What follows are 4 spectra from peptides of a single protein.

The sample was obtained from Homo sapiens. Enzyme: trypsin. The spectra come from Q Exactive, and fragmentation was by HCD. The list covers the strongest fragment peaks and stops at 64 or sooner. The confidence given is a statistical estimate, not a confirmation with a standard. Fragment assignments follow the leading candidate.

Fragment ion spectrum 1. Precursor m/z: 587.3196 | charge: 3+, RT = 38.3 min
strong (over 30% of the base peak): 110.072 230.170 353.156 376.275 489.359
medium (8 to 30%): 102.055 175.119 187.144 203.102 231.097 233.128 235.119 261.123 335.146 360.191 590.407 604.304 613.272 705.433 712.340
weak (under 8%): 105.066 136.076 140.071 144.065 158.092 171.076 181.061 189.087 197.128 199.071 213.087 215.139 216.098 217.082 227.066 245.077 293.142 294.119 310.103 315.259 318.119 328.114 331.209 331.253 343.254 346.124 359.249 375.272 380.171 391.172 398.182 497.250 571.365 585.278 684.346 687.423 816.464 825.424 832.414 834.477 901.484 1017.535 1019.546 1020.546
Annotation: 376.275 -> y1+ +K[+229.1629], 489.359 -> y2+ +L, 590.407 -> y3+ +T, 705.433 -> y4+ +D, 834.477 -> y5+ +E, 216.098 -> b2+ +SQ, 353.156 -> b3+ +H, 613.272 -> b5+ +PY, 712.340 -> b6+ +V, 825.424 -> b7+ +L, 359.249 -> y1-NH3+, 687.423 -> y4-H2O+, 816.464 -> y5-H2O+, 199.071 -> b2-NH3+, 335.146 -> b3-H2O+, 585.278 -> a5+, 684.346 -> a6+, 187.144 -> internal-LT-CO, 189.087 -> internal-DT-CO, 197.128 -> internal-LT-H2O, 203.102 -> internal-TE-CO, 213.087 -> internal-TE-H2O, 215.139 -> internal-LT, 217.082 -> internal-DT, 227.066 -> internal-ED-H2O, 231.097 -> internal-TE, 233.128 -> internal-PY-CO, 235.119 -> internal-HP, 245.077 -> internal-ED, 261.123 -> internal-PY, 328.114 -> internal-TED-H2O, 346.124 -> internal-TED, 360.191 -> internal-PYV, 398.182 -> internal-HPY, 497.250 -> internal-HPYV, 102.055 -> imm E, 110.072 -> imm H, 136.076 -> imm Y, 230.170 -> intact tag
Assignment: SQHPYVLTEDTLK[+229.1629], very strong

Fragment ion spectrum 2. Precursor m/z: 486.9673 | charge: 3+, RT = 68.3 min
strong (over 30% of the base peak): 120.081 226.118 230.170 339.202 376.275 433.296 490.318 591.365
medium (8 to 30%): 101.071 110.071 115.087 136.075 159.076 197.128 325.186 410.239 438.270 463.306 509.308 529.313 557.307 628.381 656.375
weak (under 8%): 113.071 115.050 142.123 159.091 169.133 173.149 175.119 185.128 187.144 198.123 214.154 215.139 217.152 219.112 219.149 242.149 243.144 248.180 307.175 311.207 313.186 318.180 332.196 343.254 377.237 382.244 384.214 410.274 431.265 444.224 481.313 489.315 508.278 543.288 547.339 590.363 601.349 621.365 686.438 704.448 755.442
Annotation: 376.275 -> y1+ +K[+229.1629], 433.296 -> y2+ +G, 217.152 -> y2++, 490.318 -> y3+ +G, 591.365 -> y4+ +T, 704.448 -> y5+ +I, 197.128 -> b2+ +VP, 325.186 -> b3+ +Q, 438.270 -> b4+ +I, 509.308 -> b5+ +A, 656.375 -> b6+ +F, 755.442 -> b7+ +V, 686.438 -> y5-H2O+, 307.175 -> b3-H2O+, 169.133 -> a2+, 410.274 -> a4+, 481.313 -> a5+, 628.381 -> a6+, 115.050 -> internal-GG, 159.076 -> internal-TG, 185.128 -> internal-IA, 187.144 -> internal-IT-CO, 198.123 -> internal-PQ-CO, 214.154 -> internal-QI-CO, 215.139 -> internal-IT, 219.112 -> internal-AF, 226.118 -> internal-PQ, 242.149 -> internal-QI, 313.186 -> internal-QIA, 318.180 -> internal-AFV, 332.196 -> internal-IAF, 339.202 -> internal-PQI, 410.239 -> internal-PQIA, 431.265 -> internal-IAFV, 557.307 -> internal-PQIAF, 101.071 -> imm Q, 120.081 -> imm F, 230.170 -> intact tag
Assignment: VPQIAFVITGGK[+229.1629], very strong

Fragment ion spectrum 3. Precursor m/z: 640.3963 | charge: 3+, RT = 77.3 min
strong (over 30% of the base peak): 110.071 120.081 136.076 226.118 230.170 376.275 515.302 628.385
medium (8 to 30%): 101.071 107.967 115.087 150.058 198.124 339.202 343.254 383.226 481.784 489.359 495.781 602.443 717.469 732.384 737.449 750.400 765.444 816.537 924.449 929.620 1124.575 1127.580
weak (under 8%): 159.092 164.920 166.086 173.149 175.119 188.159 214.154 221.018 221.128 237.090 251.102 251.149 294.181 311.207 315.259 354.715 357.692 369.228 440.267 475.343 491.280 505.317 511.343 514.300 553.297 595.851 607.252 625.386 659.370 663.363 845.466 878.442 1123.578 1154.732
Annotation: 376.275 -> y1+ +K[+229.1629], 489.359 -> y2+ +L, 602.443 -> y3+ +L, 717.469 -> y4+ +N[+0.9840], 816.537 -> y5+ +V, 929.620 -> y6+ +I, 1154.732 -> y8+ +PQ, 343.254 -> b1+ +[+229.1629]-I, 515.302 -> b3+ +GD, 628.385 -> b4+ +L, 765.444 -> b5+ +H, 383.226 -> b5++, 495.781 -> b7++ +PQ, 659.370 -> b10++ +IVN[+0.9840], 315.259 -> a1+, 737.449 -> a5+, 198.124 -> internal-PQ-CO, 226.118 -> internal-PQ, 251.149 -> internal-LH, 339.202 -> internal-PQI, 553.297 -> internal-PQIVN[+0.9840], 101.071 -> imm Q, 110.071 -> imm H, 230.170 -> intact tag
Assignment: [+229.1629]-IGDLHPQIVN[+0.9840]LLK[+229.1629], very strong

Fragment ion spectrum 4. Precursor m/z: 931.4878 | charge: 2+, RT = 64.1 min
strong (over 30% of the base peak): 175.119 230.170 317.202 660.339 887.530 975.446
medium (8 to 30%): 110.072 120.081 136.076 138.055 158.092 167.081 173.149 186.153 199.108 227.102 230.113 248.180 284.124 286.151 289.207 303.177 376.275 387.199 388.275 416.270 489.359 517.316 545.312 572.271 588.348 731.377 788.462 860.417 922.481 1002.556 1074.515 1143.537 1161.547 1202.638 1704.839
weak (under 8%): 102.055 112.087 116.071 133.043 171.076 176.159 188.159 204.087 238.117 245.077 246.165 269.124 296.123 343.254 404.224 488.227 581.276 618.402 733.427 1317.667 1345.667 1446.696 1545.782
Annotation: 175.119 -> y1+ +R, 303.177 -> y2+ +Q, 404.224 -> y3+ +T, 588.348 -> y5+ +AL, 788.462 -> y7+ +SL, 887.530 -> y8+ +V, 1002.556 -> y9+ +D, 1202.638 -> y11+ +AQ[+0.9840], 1317.667 -> y12+ +D, 1446.696 -> y13+ +E, 1545.782 -> y14+ +V, 317.202 -> b1+ +[+229.1629]-S, 416.270 -> b2+ +V, 545.312 -> b3+ +E, 660.339 -> b4+ +D, 731.377 -> b5+ +A, 860.417 -> b6+ +Q[+0.9840], 975.446 -> b7+ +D, 1074.515 -> b8+ +V, 1161.547 -> b9+ +S, 1345.667 -> b11+ +LA, 158.092 -> y1-NH3+, 286.151 -> y2-NH3+, 387.199 -> y3-NH3+, 1143.537 -> b9-H2O+, 289.207 -> a1+, 388.275 -> a2+, 922.481 -> precursor-H2O++, 230.113 -> internal-TQ, 245.077 -> internal-ED, 102.055 -> imm E, 112.087 -> imm R-NH3, 230.170 -> intact tag
Assignment: [+229.1629]-SVEDAQ[+0.9840]DVSLALTQR, very strong

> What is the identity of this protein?
Collagen alpha-3(VI) chain (COL6A3, P12111).